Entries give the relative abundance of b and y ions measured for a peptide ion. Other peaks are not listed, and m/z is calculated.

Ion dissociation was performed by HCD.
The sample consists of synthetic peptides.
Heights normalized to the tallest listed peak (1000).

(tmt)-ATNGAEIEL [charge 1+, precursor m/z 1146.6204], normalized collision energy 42
132.102 ... 20 y1,
301.207 ... 1000 b1,
402.255 ... 440 b2,
516.298 ... 600 b3,
573.319 ... 820 b4,
644.357 ... 580 b5,
773.399 ... 410 b6,
886.483 ... 30 b7

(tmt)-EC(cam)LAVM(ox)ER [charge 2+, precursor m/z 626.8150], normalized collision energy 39
175.119 ... 1000 y1,
304.162 ... 190 y2,
359.213 ... 350 b1,
451.197 ... 10 y3,
519.243 ... 290 b2,
550.265 ... 10 y4,
621.302 ... 30 y5,
632.328 ... 360 b3,
703.365 ... 820 b4,
734.387 ... 10 y6,
802.433 ... 440 b5,
894.417 ... 40 y7,
949.468 ... 30 b6,
1078.511 ... 30 b7

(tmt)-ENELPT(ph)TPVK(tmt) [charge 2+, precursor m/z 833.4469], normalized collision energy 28
359.213 ... 150 b1,
376.276 ... 350 y1,
473.256 ... 90 b2,
475.344 ... 20 y2,
572.397 ... 460 y3,
602.298 ... 540 b3,
673.445 ... 410 y4,
715.382 ... 1000 b4,
812.435 ... 50 b5,
951.511 ... 80 y6,
1064.595 ... 10 y7,
1193.638 ... 30 y8,
1290.618 ... 10 b9

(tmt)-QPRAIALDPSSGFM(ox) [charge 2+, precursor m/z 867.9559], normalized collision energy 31
166.053 ... 120 y1,
313.122 ... 80 y2,
358.229 ... 80 b1,
370.143 ... 30 y3,
457.175 ... 50 y4,
490.316 ... 20 b7++,
547.830 ... 1000 b8++,
596.356 ... 20 b9++,
639.872 ... 40 b10++,
641.260 ... 210 y6,
683.388 ... 40 b11++,
711.899 ... 130 b12++,
756.287 ... 20 y7,
785.433 ... 130 b13++,
795.504 ... 20 b5,
866.541 ... 20 b6,
979.625 ... 30 b7,
1094.652 ... 300 b8,
1278.737 ... 20 b10,
1377.683 ... 10 y13,
1422.790 ... 20 b12

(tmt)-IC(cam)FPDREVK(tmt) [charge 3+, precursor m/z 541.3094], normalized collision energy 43
343.254 ... 540 b1,
376.276 ... 770 y1,
380.748 ... 700 y4++,
475.344 ... 440 y2,
486.787 ... 120 y6++,
503.285 ... 1000 b2,
509.771 ... 160 b6++,
574.292 ... 80 b7++,
604.387 ... 420 y3,
623.826 ... 30 b8++,
640.337 ... 230 y8++,
650.353 ... 540 b3,
760.488 ... 20 y4,
862.433 ... 280 b5,
972.568 ... 40 y6,
1279.667 ... 20 y8